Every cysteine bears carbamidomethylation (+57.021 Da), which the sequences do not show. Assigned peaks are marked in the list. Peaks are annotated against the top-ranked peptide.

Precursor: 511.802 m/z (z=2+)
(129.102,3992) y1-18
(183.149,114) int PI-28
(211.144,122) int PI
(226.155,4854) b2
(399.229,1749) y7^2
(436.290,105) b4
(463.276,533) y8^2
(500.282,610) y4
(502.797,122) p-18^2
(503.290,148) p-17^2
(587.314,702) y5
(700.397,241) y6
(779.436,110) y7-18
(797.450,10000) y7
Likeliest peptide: PKPISPQQK
Conf.: secure, 99%
Chemical formula: C46H79N13O13
Calculated mass: 1021.5920 Da
Observed mass: 1021.589 Da
Residues the ladder does not order: P6-K9

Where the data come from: Species of origin: Homo sapiens. The fragmentation method was HCD.